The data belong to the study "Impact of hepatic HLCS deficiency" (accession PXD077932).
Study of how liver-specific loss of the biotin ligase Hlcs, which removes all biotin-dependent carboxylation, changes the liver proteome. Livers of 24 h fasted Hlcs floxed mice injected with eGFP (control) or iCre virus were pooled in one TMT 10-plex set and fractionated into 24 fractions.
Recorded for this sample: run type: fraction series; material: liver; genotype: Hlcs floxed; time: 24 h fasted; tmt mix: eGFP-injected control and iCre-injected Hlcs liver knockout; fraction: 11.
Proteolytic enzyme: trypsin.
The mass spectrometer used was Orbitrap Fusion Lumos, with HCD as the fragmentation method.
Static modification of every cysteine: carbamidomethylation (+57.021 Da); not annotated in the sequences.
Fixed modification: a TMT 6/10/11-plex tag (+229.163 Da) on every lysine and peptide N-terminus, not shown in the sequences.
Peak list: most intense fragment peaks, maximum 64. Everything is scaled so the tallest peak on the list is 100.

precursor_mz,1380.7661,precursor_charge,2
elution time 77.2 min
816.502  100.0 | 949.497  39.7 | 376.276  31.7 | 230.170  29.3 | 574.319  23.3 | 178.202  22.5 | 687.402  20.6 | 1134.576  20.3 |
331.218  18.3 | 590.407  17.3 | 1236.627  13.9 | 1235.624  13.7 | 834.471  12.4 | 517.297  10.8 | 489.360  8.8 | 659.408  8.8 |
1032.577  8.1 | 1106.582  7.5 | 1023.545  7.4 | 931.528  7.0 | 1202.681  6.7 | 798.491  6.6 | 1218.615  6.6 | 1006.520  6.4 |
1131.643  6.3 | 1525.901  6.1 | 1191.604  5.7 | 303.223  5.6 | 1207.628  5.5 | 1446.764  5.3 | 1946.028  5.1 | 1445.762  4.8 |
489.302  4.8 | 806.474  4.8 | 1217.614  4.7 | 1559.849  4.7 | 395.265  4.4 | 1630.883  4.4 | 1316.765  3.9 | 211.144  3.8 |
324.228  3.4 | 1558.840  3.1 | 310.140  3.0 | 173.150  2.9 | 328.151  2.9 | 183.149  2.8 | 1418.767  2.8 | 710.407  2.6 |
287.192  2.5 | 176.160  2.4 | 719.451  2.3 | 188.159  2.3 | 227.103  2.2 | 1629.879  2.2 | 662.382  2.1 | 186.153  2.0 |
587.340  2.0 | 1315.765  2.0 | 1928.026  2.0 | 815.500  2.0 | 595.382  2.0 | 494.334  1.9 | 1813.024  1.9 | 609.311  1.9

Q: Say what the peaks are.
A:
183.15,internal-PL-CO
211.14,internal-PL
227.10,internal-PE
230.17,whole tag
303.22,a(1)
310.14,internal-PET-H2O
324.23,internal-PLL
328.15,internal-PET
331.22,b(1)
376.28,y(1)
395.27,internal-PLLA
489.30,a(2)
489.36,y(2)
494.33,internal-PLLAV
517.30,b(2)
574.32,b(3)
590.41,y(3)
595.38,internal-PLLAVT
659.41,a(4)
687.40,b(4)
719.45,y(4)
798.49,y(5)-H2O
806.47,a(5)
816.50,y(5)
834.47,b(5)
931.53,y(6)
949.50,b(6)
1006.52,b(7)
1032.58,y(7)
1106.58,a(8)
1131.64,y(8)
1134.58,b(8)
1202.68,y(9)
1207.63,a(9)
1217.61,b(9)-H2O
1218.62,b(9)-H2O iso1
1235.62,b(9)
1236.63,b(9) iso1
1315.77,y(10)
1445.76,b(11)
1446.76,b(11) iso1
1525.90,y(12)
1558.84,b(12)
1559.85,b(12) iso1
1629.88,b(13)

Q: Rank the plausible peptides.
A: TWGLFDGQTPLLAVTDPETIK
ID confidence: high, 99%

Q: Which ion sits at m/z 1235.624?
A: m/z 1235.624 = b(9); the first 9 residues (TWGLFDGQT), charge 1+.

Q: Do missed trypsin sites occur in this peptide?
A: None present.